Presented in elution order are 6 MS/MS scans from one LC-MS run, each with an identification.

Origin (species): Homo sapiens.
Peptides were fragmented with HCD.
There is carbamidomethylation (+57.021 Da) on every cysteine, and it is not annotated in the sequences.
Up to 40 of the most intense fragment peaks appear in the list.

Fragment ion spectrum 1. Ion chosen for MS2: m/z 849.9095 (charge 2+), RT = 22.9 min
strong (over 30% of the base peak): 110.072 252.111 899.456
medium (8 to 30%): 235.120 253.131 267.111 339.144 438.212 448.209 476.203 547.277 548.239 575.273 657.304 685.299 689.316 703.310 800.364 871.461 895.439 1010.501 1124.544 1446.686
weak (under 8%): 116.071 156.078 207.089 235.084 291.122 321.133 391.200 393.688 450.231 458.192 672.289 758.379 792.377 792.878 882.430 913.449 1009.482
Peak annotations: y1 +P at 116.071, y2 +H at 253.131, y6 at 703.310, y7 +P at 800.364, y8 +L at 913.449, y9 +P at 1010.501, y10 +N at 1124.544, b2 +HN at 252.111, b3 +S at 339.144, b4 +H at 476.203, b5 +V at 575.273, b6 +N at 689.316, b7++ +P at 393.688, b8 +L at 899.456, b8++ at 450.231, b13 at 1446.686, b14++ +H at 792.377, y2-H2O at 235.120, y6-H2O at 685.299, y8-H2O at 895.439, b2-NH3 at 235.084, b3-H2O at 321.133, b4-H2O at 458.192, b6-NH3 at 672.289, b8-NH3 at 882.430, a4 at 448.209, a5 at 547.277, a8 at 871.461, internal-EH at 267.111, internal-NSHV at 438.212, internal-PTGYE at 548.239, immonium H at 110.072, b14++ iso1 at 792.878
Best match: HNSHVNPLPTGYEHP
Confidence: very strong, 99%

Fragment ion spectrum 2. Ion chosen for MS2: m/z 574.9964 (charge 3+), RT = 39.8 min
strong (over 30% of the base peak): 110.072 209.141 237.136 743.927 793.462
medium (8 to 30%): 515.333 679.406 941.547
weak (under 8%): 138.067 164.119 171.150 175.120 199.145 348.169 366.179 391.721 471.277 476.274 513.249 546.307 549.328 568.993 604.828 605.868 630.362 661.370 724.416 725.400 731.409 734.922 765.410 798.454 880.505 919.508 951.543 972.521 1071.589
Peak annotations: y1 +R at 175.120, y4 +LQV at 515.333, y5 +D at 630.362, y6 +T at 731.409, y8 +PL at 941.547, y8++ at 471.277, y9++ +R at 549.328, y10++ +L at 605.868, y11++ +F at 679.406, y12++ +E at 743.927, y13++ +V at 793.462, b2 +HV at 237.136, b3 +E at 366.179, b4 +F at 513.249, b6++ +LR at 391.721, b10++ at 604.828, b11++ +L at 661.370, b12++ +Q at 725.400, y12-H2O++ at 734.922, b3-H2O at 348.169, b6-NH3 at 765.410, a2 at 209.141, precursor-H2O+++ at 568.993, internal-EFLR at 546.307, immonium H at 110.072
Best match: HVEFLRPLTDLQVR
Confidence: very strong, 99%

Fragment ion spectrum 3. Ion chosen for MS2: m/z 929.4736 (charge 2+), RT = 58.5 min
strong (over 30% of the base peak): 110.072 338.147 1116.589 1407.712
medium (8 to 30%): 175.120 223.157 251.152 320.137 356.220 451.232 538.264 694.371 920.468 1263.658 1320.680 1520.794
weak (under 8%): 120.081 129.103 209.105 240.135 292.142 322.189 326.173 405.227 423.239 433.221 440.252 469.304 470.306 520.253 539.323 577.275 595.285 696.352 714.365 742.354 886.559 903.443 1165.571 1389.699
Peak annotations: y1 +R at 175.120, y2 +F at 322.189, y5 +VSW at 694.371, y7 +PE at 920.468, y9 +PV at 1116.589, y11 +GF at 1320.680, y12 +S at 1407.712, y13 +I at 1520.794, b3 +EAH at 338.147, b4 +I at 451.232, b5 +S at 538.264, b6 +G at 595.285, b7 +F at 742.354, y7-NH3 at 903.443, y12-H2O at 1389.699, b3-H2O at 320.137, b4-H2O at 433.221, b5-H2O at 520.253, b6-H2O at 577.275, a4 at 423.239, a7 at 714.365, internal-AH at 209.105, internal-HI-CO at 223.157, internal-HI at 251.152, internal-VPE at 326.173, immonium H at 110.072, immonium F at 120.081
Best match: EAHISGFPVPEVSWFR
Confidence: very strong, 99%

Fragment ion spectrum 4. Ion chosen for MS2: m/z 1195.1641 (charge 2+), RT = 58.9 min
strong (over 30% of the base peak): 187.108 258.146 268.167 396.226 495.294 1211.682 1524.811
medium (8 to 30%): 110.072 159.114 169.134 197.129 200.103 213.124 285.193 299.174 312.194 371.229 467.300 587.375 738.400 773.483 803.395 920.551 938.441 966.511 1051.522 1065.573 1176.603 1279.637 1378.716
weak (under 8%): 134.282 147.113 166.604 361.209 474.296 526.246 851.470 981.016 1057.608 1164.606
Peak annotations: y1 +K at 147.113, y3 +DV at 361.209, y4 +L at 474.296, y5 +L at 587.375, y7 +SV at 773.483, y8 +F at 920.551, y9 +H at 1057.608, y11 +PG at 1211.682, y14 +PTD at 1524.811, b2 +SV at 187.108, b3 +A at 258.146, b4 +L at 371.229, a2 at 159.114, internal-PV-CO at 169.134, internal-PV at 197.129, internal-AQ at 200.103, internal-PVA at 268.167, internal-VAQ at 299.174, internal-PVAQ at 396.226, internal-PVAQV at 495.294, internal-PGHFS at 526.246, immonium H at 110.072
Best match: SVALPVAQVPTDPGHFSVLLDVK
Confidence: very strong, 99%

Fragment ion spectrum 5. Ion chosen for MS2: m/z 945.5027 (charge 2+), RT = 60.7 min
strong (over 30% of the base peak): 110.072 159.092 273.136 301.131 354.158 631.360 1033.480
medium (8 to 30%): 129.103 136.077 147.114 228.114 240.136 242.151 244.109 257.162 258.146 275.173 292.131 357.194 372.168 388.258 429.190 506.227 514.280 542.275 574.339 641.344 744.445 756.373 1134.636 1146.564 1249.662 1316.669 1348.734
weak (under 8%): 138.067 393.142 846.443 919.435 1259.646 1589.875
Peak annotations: y1 +K at 147.114, y2 +Q at 275.173, y3 +L at 388.258, y4 +W at 574.339, y5 +G at 631.360, y6 +I at 744.445, y9 +YNI at 1134.636, y10 +D at 1249.662, y11 +V at 1348.734, y14 +AGI at 1589.875, b2 +HY at 301.131, b3 +A at 372.168, b4 +G at 429.190, b5 +I at 542.275, b6 +V at 641.344, b7 +D at 756.373, b8 +Y at 919.435, b9 +N at 1033.480, b10 +I at 1146.564, b11 +I at 1259.646, b12 +G at 1316.669, y1-H2O at 129.103, y2-H2O at 257.162, y2-NH3 at 258.146, b3-H2O at 354.158, a2 at 273.136, a5 at 514.280, internal-LQ at 242.151, internal-GW at 244.109, internal-YAG at 292.131, internal-IGW at 357.194, internal-DYN at 393.142, internal-DYNI at 506.227, immonium H at 110.072, immonium Y at 136.077, immonium W at 159.092
Best match: HYAGIVDYNIIGWLQK
Confidence: very strong, 99%

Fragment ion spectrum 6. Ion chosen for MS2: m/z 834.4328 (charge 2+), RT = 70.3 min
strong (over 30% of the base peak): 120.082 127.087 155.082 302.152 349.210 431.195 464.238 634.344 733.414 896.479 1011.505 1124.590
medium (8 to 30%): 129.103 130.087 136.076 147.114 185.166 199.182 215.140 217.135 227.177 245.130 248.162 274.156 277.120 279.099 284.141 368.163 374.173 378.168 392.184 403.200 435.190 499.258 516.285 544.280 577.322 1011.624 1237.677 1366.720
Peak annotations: y1 +K at 147.114, y2 +T at 248.162, y3 +T at 349.210, y4 +D at 464.238, y5 +L at 577.322, y6 +G at 634.344, y7 +V at 733.414, y8 +Y at 896.479, y9 +D at 1011.505, y10 +L at 1124.590, y11 +L at 1237.677, y12 +E at 1366.720, b2 +GP at 155.082, b3 +F at 302.152, b4 +E at 431.195, b5 +L at 544.280, y1-H2O at 129.103, y1-NH3 at 130.087, b3-H2O at 284.141, a2 at 127.087, a3 at 274.156, a4 at 403.200, a5 at 516.285, internal-LL-CO at 199.182, internal-PF-CO at 217.135, internal-LL at 227.177, internal-PF at 245.130, internal-FE at 277.120, internal-DY at 279.099, internal-PFE at 374.173, internal-DYV at 378.168, internal-LDY at 392.184, internal-DYVG at 435.190, immonium F at 120.082, immonium Y at 136.076
Best match: GPFELLDYVGLDTTK
Confidence: very strong, 99%